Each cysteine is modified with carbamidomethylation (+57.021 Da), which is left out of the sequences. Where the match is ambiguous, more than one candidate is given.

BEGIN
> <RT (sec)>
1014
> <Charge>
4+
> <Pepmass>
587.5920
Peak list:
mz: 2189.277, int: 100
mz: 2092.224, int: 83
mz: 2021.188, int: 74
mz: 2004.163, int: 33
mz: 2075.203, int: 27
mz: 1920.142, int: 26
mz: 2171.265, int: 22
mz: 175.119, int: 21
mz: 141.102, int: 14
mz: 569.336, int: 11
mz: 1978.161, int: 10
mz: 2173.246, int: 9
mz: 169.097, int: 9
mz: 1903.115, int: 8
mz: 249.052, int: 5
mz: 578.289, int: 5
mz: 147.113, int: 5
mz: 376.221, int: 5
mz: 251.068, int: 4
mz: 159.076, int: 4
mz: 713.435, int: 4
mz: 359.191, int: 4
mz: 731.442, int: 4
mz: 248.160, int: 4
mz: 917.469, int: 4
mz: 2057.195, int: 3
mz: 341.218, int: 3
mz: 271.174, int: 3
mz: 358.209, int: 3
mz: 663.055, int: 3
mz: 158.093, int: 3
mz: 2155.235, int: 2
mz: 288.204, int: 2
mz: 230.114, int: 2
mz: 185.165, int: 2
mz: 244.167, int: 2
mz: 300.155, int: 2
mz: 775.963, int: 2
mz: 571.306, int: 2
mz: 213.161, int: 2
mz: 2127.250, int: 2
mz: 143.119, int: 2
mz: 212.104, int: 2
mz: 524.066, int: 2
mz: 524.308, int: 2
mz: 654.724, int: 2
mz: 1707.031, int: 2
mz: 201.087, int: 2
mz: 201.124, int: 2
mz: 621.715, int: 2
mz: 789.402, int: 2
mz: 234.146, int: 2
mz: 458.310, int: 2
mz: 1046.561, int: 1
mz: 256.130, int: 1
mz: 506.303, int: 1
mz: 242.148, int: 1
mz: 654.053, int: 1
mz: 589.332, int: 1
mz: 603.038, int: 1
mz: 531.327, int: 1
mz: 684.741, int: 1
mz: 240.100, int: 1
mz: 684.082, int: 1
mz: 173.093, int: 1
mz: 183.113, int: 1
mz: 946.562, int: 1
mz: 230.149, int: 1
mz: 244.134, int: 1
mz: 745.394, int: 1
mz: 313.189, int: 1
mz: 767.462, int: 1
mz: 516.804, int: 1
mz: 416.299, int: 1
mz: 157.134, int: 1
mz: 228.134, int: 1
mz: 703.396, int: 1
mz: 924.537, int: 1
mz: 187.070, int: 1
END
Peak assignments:
141.102: internal-AP-CO
158.093: y_1-NH3
159.076: b_2
169.097: internal-AP
173.093: internal-AT
175.119: y_1
183.113: internal-TV-H2O
201.124: internal-TV
212.104: internal-ATG-H2O
228.134: a_3
230.114: internal-ATG
256.130: b_3
271.174: y_2-NH3
288.204: y_2
458.310: y_4
516.804: y_9^2+
621.715: y_16^3+
703.396: y_12-NH3^2+
713.435: y_7
775.963: y_13^2+
1707.031: y_14
1903.115: y_17-NH3
1920.142: y_17
2004.163: y_18-NH3
2021.188: y_18
2075.203: y_19-NH3
2092.224: y_19
2155.235: b_21-H2O
2171.265: y_20-H2O
2173.246: b_21
2189.277: y_20
Candidate: SAPATGGVK(+28.03)KPHRYRPGTVALR - likely; SAPATGGVKK(+28.03)PHRYRPGTVALR - long shot; SAPATGGVKKPHR(+28.03)YRPGTVALR - long shot
Measured neutral mass: 2346.339 Da

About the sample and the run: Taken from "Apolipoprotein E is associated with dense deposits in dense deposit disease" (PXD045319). Taxon: Homo sapiens. The study compares the glomerular proteome of two forms of C3 glomerulopathy, dense deposit disease and C3 glomerulonephritis, to explain why deposits appear dense only in dense deposit disease. Glomeruli were laser-microdissected from kidney biopsies of patient cases and controls and analysed by label-free LC-MS/MS. The sample: material: laser-microdissected glomeruli (FFPE kidney biopsy); clinical group: C3 glomerulonephritis. Digestion enzyme: trypsin.